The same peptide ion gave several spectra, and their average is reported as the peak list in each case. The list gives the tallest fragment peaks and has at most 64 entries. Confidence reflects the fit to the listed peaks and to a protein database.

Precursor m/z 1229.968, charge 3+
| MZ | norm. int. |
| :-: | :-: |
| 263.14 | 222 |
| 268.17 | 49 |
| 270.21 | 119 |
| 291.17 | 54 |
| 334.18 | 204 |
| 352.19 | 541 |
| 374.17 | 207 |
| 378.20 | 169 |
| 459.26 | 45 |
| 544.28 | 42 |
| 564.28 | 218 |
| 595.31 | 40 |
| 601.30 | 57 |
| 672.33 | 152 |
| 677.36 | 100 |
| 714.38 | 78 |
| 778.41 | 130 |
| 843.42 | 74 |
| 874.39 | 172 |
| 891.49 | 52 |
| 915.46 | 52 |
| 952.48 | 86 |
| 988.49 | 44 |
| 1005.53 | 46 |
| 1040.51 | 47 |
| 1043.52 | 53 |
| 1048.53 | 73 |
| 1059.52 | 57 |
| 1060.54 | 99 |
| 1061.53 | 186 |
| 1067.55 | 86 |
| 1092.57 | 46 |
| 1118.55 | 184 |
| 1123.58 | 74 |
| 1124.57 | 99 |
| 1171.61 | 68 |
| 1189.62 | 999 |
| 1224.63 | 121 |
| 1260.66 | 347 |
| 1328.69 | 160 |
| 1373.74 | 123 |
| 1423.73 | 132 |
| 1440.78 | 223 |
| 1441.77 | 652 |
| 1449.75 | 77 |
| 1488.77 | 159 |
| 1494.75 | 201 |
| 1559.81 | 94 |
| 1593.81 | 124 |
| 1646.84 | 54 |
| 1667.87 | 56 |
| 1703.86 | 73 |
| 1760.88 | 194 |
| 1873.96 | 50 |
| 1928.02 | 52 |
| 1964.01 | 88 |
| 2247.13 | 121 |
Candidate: KASQN[Deamidated]AIEAFGPLLPEFLGGSADLAPSNLTLWSGSK
Est. probability: 0.99
Modifications: deamidation on N5
Calculated monoisotopic mass: 3686.8832 Da
Share of listed intensity explained: 61%
Taxon: Escherichia coli
Fragment annotation:
y11 1189.62
b14 1441.77
y12 1260.66
y5 564.28
internal-PEF 374.17
y18 1760.88
b10 1061.53
b11 1118.55
y4 378.20
b13 1328.69
y14 1488.77
y7 778.41
y13 1373.74
y22 2247.13
y6 677.36
y15 1559.81
b7 714.38
b8 843.42
y17 1703.86
y11-H2O 1171.61
b6 601.30
b16 1667.87
y16 1646.84
y3 291.17
b10-H2O 1043.52
y8 891.49
b18 1928.02
y19 1873.96
internal-GPL 268.17
y10 1092.57
y9 1005.53
internal-PEFLG 544.28
y11 2+ 595.31

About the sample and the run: In terms of species, the sample is from Escherichia coli. Peptides were fragmented with HCD.